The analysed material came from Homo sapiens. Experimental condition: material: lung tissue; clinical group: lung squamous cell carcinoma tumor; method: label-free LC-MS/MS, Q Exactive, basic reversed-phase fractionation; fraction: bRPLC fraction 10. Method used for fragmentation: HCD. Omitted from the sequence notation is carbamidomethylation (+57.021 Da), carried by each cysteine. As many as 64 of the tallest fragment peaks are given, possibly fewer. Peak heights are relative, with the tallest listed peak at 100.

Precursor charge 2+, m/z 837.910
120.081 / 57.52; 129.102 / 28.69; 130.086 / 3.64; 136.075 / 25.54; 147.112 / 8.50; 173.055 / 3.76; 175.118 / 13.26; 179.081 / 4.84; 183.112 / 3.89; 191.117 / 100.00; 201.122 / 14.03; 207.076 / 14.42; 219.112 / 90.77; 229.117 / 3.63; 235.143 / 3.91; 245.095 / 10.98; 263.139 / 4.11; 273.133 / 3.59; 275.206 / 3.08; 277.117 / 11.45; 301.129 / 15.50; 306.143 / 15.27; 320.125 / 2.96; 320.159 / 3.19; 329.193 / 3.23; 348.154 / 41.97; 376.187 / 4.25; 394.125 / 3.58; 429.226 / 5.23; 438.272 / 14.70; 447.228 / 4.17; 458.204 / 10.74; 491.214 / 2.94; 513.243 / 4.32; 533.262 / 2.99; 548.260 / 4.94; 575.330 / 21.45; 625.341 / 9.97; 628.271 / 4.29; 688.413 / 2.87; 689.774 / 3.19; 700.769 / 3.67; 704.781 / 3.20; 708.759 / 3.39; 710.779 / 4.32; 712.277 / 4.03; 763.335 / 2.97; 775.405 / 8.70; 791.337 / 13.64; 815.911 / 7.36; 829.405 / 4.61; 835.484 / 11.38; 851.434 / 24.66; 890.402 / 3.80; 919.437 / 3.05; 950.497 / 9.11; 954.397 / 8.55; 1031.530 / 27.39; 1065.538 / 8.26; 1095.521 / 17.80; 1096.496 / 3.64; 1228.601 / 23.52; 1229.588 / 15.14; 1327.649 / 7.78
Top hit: AFEVYDDFLHYKK, 0.99
Mods: none
Chemical formula: C81H111N17O22
Calculated monoisotopic mass: 1673.8090 Da
Bonds covered: 11 of 12
Source protein: Dipeptidyl peptidase 1 (CTSC, P53634)
Location: 373-385
Organism: Homo sapiens
Fragment matches:
120.081 → immonium F
129.102 → y1-H2O
130.086 → y1-NH3
136.075 → immonium Y
147.112 → y1
191.117 → a2
201.122 → internal EV-CO
219.112 → b2
229.117 → internal EV
235.143 → internal VY-CO
263.139 → internal VY
273.133 → internal HY-CO
275.206 → y2
277.117 → internal FE
301.129 → internal HY
320.159 → a3
348.154 → b3
376.187 → internal FEV
394.125 → internal YDD
429.226 → internal HYK
438.272 → y3
447.228 → b4
491.214 → internal DDFL
513.243 → internal DFLH
533.262 → y8++
575.330 → y4
688.413 → y5
829.405 → precursor-NH3++
835.484 → y6
950.497 → y7
1065.538 → y8
1228.601 → y9
1327.649 → y10